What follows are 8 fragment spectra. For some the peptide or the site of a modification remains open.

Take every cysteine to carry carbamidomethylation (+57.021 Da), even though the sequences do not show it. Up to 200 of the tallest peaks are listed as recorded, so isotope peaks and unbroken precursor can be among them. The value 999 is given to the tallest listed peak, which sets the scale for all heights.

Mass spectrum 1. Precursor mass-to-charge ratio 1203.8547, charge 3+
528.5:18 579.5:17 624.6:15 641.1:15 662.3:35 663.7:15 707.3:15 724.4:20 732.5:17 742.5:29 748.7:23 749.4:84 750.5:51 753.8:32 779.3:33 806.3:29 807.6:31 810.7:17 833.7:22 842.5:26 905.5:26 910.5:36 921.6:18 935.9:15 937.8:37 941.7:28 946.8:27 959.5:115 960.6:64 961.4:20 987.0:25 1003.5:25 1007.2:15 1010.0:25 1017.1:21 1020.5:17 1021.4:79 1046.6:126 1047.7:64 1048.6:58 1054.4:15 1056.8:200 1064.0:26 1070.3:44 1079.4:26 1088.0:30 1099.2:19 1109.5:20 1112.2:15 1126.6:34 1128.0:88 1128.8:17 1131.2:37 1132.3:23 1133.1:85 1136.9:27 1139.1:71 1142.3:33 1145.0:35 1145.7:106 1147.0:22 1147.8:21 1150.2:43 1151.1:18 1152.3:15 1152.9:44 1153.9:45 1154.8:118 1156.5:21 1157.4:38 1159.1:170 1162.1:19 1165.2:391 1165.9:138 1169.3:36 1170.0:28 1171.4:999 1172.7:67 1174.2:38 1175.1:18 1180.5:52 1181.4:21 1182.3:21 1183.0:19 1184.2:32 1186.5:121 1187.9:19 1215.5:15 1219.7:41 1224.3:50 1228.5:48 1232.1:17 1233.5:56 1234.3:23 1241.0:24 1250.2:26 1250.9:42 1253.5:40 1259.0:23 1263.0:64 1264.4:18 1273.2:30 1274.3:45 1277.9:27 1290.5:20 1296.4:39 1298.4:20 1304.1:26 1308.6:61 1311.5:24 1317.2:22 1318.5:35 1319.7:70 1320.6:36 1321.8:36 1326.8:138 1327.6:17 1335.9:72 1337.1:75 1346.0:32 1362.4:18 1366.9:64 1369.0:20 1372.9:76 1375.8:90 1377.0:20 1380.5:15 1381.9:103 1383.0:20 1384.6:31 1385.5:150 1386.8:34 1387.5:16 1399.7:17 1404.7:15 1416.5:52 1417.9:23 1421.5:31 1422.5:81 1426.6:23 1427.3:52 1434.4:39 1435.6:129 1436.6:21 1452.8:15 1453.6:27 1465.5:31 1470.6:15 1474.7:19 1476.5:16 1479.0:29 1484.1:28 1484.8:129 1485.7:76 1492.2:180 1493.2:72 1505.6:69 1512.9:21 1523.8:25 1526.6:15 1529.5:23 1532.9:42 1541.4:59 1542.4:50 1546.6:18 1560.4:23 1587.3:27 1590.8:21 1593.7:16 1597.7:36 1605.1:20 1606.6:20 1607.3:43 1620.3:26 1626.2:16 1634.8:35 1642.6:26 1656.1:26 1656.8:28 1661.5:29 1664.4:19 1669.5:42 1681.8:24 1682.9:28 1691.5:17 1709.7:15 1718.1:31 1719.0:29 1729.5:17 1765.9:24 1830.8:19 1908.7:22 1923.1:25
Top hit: LNATQLTVEDNAEAS(+79.97)RETWDGTS(+79.97)PISSSNAGAR with an M+1 precursor
Confidence in the match: 0.40
Other possibilities: LNATQLTVEDNAEASRET(+79.97)WDGTS(+79.97)PISSSNAGAR with an M+1 precursor [0.20]; LNATQLTVEDNAEAS(+79.97)RET(+79.97)WDGTSPISSSNAGAR with an M+1 precursor [0.15]; LNATQLTVEDNAEAS(+79.97)RETWDGT(+79.97)SPISSSNAGAR with an M+1 precursor [0.10]
The peaks do not settle the modification site.
Assigned peaks, assuming the first:
y7 662.3
y8 749.4
y10 959.5
y11 1126.6
y27++ 1484.8
y31+++ 1128.0
y32+++ 1165.9
b7 742.5
y13-H3PO4 1186.5
y25-H2O++ 1375.8
y26-H3PO4++ 1385.5
y27-H3PO4++ 1435.6
y28-H3PO4++ 1492.2
b25-H3PO4++ 1381.9
b19-H3PO4++ or y20-H3PO4++ 1056.8
y8 iso1 750.5
y10 iso1 960.6

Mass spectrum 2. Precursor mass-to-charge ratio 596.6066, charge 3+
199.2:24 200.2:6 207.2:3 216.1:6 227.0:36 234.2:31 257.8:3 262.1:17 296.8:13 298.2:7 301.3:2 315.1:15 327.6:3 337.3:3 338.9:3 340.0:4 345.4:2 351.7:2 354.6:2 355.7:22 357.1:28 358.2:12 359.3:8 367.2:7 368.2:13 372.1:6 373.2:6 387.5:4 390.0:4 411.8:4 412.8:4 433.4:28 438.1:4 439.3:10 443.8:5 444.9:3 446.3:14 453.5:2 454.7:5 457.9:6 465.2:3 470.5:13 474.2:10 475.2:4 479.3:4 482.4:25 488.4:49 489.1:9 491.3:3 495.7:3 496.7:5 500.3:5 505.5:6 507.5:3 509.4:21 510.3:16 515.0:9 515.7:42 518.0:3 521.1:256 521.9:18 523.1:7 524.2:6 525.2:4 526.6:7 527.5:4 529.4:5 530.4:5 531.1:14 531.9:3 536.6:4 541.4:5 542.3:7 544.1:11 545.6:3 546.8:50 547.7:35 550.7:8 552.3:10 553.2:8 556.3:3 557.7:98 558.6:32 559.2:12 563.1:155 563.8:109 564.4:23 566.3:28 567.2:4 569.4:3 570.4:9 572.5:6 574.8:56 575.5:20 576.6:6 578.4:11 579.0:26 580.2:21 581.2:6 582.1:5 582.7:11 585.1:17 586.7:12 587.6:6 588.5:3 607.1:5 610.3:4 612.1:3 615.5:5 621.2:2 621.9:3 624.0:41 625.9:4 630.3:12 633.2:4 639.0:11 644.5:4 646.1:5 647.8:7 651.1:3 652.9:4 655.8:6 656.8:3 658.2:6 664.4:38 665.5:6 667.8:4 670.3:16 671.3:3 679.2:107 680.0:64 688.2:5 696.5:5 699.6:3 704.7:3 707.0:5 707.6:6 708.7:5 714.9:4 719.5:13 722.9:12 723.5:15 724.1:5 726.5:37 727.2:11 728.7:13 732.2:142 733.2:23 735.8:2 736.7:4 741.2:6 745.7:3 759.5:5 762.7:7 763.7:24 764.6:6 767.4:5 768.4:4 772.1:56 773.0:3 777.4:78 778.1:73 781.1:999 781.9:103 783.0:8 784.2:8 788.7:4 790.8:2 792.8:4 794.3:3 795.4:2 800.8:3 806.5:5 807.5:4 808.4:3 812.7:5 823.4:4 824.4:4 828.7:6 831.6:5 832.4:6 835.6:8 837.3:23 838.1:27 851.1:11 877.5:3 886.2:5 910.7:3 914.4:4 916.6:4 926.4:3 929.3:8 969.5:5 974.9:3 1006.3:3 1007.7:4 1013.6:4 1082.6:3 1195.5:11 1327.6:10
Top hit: LLWQSS(+79.97)DVADSRDSK with an M+1 precursor
Confidence in the match: 0.95
Assigned peaks:
y2 234.2
y11++ 624.0
y13++ 781.1
y13+++ 521.1
y14++ 837.3
b2 227.0
y11-H3PO4++ 574.8
y13-H3PO4++ 732.2
a2 199.2
y12-NH3++ or y12-H2O++ 679.2
precursor-H3PO4+++ 563.8

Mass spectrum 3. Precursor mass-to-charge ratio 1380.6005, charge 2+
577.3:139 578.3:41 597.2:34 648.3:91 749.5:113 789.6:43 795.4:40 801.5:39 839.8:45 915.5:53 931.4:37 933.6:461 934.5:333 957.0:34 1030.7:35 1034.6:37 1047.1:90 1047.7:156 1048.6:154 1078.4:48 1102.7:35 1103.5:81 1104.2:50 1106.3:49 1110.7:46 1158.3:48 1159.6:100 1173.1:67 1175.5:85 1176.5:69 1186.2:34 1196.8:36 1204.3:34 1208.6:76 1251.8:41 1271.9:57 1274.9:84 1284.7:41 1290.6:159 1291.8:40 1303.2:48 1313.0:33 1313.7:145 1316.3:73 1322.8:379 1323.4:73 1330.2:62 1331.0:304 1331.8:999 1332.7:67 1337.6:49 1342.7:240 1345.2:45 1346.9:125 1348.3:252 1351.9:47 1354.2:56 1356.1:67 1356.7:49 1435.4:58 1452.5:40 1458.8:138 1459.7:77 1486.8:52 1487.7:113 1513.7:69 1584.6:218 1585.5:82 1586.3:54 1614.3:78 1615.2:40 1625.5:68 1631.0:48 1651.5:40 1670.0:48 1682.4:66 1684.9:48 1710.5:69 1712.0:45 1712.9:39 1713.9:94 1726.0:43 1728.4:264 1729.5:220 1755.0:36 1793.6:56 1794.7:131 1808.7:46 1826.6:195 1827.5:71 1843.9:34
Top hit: SDAALFTLEEGS(+79.97)SPVQNPSTAAEDSR with an M+1 precursor
Confidence in the match: 0.40
Other possibilities: SDAALFTLEEGS(+79.97)SPVQN(+0.98)PSTAAEDSR [0.35]; SDAALFTLEEGSS(+79.97)PVQNPSTAAEDSR with an M+1 precursor [0.20]
Assigned peaks, assuming the first:
y5 577.3
y6 648.3
y7 749.5
y9 933.6
y10 1047.7
y11 1175.5
y12 1274.9
y14 1458.8
b17 1826.6
y9-H2O 915.5
y17-H3PO4 1713.9
y17-NH3 1794.7
b8-H2O 801.5
b13-H3PO4 1290.6
b15-H3PO4 1486.8
b17-H2O 1808.7
b15 or y16-H3PO4 1584.6
precursor-H3PO4++ 1331.0
y5 iso1 578.3
y9 iso1 934.5
y11 iso1 1176.5
y14 iso1 1459.7
b17 iso1 1827.5

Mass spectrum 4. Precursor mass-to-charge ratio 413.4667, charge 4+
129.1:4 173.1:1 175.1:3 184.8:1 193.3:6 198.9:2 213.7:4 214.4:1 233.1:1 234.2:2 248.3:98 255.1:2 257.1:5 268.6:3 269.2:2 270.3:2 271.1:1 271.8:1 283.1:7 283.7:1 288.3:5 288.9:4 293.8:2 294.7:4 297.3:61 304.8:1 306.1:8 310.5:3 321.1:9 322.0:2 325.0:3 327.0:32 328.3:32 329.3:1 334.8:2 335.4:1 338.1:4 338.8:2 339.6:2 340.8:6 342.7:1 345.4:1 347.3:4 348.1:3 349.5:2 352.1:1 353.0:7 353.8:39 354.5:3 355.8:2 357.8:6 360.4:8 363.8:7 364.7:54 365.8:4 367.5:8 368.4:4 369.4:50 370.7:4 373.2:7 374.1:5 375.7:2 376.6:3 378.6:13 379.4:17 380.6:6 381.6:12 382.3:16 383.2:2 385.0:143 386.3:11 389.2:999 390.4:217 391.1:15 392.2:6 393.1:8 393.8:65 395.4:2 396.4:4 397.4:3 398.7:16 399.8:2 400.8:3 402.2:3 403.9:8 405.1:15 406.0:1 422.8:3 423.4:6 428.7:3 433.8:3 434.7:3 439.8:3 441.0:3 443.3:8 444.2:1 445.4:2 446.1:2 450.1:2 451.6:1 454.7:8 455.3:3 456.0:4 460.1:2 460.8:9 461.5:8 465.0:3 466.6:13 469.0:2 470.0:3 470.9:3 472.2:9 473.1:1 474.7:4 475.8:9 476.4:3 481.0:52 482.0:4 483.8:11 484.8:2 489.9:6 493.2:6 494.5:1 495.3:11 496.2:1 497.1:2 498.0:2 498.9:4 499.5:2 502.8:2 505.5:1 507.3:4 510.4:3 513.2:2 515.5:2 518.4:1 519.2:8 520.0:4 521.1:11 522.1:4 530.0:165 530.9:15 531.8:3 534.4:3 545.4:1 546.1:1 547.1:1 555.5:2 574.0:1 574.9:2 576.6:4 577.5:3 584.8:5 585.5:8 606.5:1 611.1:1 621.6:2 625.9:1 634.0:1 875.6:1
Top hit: unknown

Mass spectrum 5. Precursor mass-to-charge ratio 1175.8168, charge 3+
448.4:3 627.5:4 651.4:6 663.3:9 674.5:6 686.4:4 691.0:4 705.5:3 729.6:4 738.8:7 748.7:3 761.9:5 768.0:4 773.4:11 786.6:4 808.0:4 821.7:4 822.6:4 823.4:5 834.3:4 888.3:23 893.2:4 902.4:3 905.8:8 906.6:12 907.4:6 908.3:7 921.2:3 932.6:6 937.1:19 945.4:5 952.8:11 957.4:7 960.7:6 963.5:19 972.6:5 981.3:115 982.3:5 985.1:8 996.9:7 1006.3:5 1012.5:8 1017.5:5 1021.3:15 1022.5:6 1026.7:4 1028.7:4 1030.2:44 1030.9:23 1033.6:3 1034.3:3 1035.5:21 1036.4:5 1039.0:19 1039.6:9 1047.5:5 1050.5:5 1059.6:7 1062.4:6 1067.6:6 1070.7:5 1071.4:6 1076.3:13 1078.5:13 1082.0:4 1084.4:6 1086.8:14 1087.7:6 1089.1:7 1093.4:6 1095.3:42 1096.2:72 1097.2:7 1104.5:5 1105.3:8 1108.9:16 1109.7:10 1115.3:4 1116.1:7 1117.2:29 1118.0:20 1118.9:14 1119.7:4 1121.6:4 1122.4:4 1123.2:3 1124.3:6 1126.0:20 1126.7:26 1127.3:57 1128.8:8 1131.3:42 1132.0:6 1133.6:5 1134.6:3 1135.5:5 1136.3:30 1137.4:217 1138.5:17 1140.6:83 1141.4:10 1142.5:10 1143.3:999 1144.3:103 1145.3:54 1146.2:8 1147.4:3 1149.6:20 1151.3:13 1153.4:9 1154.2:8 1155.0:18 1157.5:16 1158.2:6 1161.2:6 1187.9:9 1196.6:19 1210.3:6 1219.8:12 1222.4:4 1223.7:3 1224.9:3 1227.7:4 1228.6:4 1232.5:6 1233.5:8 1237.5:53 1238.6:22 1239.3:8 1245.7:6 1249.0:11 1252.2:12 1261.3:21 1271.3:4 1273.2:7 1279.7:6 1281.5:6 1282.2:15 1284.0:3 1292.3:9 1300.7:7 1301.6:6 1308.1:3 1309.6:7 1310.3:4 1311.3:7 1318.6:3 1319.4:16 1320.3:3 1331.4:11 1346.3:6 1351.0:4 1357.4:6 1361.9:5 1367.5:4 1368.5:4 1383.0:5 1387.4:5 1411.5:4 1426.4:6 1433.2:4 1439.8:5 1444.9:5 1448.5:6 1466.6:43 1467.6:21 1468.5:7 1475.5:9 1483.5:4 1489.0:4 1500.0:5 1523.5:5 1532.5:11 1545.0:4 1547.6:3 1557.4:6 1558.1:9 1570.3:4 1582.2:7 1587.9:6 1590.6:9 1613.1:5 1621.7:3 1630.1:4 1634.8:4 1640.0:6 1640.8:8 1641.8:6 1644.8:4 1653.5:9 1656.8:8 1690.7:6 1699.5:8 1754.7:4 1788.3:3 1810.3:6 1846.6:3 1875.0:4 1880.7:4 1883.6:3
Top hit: ALESMMKDESDGGDGETES(+79.97)Q(+0.98)RLDEEEQTVTK
Confidence in the match: 0.85
Assigned peaks:
y17++ 1030.9
b9 1035.5
b11 1237.5
b14 1466.6
b30+++ 1127.3
y17-H3PO4++ 981.3
y20-H3PO4++ 1096.2
precursor-H3PO4+++ 1143.3
b9 iso1 1036.4
b11 iso1 1238.6
b14 iso1 1467.6

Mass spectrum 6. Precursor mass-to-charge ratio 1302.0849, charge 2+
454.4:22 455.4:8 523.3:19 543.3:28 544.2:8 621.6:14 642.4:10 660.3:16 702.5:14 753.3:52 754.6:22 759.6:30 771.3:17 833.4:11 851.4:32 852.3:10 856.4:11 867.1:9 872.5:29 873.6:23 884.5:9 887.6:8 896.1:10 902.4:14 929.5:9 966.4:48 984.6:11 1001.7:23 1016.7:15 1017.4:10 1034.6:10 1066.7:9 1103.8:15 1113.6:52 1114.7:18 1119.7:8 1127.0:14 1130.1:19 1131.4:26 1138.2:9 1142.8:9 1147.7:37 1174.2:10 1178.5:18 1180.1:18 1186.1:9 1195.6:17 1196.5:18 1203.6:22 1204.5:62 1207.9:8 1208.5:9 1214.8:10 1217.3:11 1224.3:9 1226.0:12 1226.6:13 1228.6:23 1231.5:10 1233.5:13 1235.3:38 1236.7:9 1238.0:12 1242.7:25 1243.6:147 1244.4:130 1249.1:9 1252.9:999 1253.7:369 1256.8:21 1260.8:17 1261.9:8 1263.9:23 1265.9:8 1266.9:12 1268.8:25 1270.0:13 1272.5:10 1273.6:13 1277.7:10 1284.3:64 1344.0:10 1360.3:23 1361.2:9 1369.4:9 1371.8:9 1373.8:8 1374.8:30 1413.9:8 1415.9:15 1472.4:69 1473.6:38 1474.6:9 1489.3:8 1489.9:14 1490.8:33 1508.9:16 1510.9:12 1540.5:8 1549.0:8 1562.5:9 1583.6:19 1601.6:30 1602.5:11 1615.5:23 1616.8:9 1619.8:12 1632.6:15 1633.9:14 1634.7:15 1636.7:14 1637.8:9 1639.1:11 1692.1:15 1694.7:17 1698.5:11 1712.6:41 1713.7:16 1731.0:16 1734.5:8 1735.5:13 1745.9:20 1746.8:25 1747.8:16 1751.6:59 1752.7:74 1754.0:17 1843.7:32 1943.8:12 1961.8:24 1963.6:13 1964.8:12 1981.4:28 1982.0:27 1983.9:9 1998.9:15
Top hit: VISKDSEIEETEEFDTES(+79.97)PLPK with an M+1 precursor
Confidence in the match: 0.98
Assigned peaks:
y4 454.4
y7 851.4
y8 966.4
y10 1242.7
y13 1601.6
y15 1843.7
b5 543.3
b7 759.6
b8 872.5
b9 1001.7
b15 1751.6
b17 1982.0
y7-H3PO4 753.3
y12-H3PO4 1374.8
y14-H2O 1712.6
y15-H3PO4 1745.9
y17-H3PO4 1961.8
precursor-H3PO4++ 1252.9
y4 iso1 455.4
b5 iso1 544.2
y7 iso1 852.3
y13 iso1 1602.5
y14-H2O iso1 1713.7
y15-H3PO4 iso1 1746.8
b15 iso1 1752.7

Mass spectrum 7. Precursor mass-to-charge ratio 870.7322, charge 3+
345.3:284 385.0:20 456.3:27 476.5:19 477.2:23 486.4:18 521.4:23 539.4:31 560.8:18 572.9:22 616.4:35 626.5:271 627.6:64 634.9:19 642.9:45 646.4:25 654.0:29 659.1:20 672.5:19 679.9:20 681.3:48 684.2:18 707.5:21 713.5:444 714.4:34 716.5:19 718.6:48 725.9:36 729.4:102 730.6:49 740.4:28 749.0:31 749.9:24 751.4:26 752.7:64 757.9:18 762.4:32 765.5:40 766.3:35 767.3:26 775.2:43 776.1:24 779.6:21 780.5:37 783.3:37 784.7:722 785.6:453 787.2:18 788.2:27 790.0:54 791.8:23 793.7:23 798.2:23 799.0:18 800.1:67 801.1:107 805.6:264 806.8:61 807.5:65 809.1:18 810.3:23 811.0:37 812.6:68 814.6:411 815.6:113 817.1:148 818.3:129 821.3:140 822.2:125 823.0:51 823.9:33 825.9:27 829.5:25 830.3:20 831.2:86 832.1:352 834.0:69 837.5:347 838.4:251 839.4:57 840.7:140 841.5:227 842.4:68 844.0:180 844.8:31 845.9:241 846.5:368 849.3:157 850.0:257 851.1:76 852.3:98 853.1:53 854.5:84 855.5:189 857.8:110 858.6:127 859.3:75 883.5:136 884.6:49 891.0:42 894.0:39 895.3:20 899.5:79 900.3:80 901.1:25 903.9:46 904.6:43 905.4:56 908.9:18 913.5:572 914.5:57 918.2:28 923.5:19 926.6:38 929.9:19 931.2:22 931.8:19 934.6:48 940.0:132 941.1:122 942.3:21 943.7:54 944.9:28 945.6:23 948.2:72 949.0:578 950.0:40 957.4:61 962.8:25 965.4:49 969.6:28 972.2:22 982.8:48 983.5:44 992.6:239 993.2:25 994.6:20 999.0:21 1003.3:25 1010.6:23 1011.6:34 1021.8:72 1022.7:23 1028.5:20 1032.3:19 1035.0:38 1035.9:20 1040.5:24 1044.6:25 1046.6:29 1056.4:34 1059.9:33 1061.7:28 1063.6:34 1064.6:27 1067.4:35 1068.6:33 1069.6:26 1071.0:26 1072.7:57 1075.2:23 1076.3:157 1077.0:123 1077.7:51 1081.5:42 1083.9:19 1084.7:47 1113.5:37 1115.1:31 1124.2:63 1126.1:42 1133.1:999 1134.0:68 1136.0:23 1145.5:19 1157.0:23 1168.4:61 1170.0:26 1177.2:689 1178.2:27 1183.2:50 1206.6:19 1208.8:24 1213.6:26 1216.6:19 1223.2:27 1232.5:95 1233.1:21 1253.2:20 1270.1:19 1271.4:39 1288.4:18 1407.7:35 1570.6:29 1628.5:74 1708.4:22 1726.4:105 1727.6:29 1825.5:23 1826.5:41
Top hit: LVDQCLES(+79.97)NDNSDGVVASPALPTK with an M+1 precursor
Confidence in the match: 0.70
Other possibilities: LVDQCLESNDNS(+79.97)DGVVASPALPTK with an M+1 precursor [0.20]
The peaks do not settle the modification site.
Assigned peaks, assuming the first:
y3 345.3
y6 626.5
y7 713.5
y8 784.7
y9 883.5
y10 982.8
b4 456.3
b5 616.4
b6 729.4
b7 858.6
b13 1570.6
b14++ 814.6
b16++ 913.5
b17++ 949.0
b18++ 992.6
b20++ 1076.3
b21++ 1133.1
b23++ 1232.5
b7-NH3 841.5
b14-H2O++ 805.6
b17-H3PO4++ 900.3
b17-H2O++ 940.0
precursor-H3PO4+++ 837.5
y6 iso1 627.6
y7 iso1 714.4
b6 iso1 730.6
y8 iso1 785.6
b7-NH3 iso1 842.4
y9 iso1 884.6

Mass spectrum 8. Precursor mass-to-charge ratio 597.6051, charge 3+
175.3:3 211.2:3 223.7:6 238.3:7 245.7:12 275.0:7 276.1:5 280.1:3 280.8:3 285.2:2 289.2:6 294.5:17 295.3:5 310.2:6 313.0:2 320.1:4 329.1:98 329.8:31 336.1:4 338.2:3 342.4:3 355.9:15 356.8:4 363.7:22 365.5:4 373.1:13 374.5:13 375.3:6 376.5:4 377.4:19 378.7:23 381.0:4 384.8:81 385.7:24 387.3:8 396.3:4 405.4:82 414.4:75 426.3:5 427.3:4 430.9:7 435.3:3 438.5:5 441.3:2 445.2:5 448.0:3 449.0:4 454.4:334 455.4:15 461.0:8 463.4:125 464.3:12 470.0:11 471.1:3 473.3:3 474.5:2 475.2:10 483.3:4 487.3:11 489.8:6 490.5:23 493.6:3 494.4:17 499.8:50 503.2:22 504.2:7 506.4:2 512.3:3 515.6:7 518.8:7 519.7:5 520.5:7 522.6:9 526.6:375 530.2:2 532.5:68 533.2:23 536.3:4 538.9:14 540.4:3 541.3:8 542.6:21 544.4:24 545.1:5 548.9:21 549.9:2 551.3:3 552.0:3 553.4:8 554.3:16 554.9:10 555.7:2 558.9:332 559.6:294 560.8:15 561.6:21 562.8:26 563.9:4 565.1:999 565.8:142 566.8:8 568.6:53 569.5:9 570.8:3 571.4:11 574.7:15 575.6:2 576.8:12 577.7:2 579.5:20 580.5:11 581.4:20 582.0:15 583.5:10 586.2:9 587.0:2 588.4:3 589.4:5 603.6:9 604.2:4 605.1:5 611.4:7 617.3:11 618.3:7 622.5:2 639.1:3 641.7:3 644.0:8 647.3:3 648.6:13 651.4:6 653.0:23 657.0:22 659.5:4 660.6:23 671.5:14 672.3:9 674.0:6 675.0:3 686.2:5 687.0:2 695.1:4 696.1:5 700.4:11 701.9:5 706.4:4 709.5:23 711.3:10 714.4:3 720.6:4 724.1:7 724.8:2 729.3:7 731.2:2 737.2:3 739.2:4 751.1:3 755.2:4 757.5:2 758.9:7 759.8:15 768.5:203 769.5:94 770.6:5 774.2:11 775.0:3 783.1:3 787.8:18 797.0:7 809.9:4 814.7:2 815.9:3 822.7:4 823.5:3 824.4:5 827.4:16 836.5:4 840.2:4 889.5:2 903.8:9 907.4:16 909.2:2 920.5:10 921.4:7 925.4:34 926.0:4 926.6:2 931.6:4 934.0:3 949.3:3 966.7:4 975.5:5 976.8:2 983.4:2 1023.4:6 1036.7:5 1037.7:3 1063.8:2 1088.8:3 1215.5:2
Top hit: HRT(+79.97)LS(+79.97)ST(+79.97)PLALVGAK
Confidence in the match: 0.60
Other possibilities: HRT(+79.97)LS(+79.97)S(+79.97)TPLALVGAK [0.30]; HRT(+79.97)LSS(+79.97)T(+79.97)PLALVGAK [0.05]
The peaks do not settle the modification site.
Assigned peaks, assuming the first:
y8 768.5
y8++ 384.8
b10++ 653.0
b11++ 709.5
b5-H3PO4++ 329.1
b7-H3PO4 925.4
b7-H3PO4++ 463.4
b7-H2O++ 503.2
b9-H3PO4++ 568.6
b11-H3PO4++ 660.6
precursor-H3PO4+++ 565.1
y8 iso1 769.5

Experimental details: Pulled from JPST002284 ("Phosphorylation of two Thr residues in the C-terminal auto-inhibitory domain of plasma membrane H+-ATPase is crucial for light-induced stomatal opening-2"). The specimen is from Arabidopsis thaliana. Phosphoproteome analysis of Arabidopsis guard cell protoplasts from wild type and phot1-5 phot2-1 mutant, kept under red light with or without a blue light pulse. The aim is to find which H+-ATPase sites are phosphorylated in response to blue light in a phototropin-dependent way. The protease used was trypsin. MS used: LTQ Orbitrap. The fragment scans are low resolution (about ±0.5 m/z).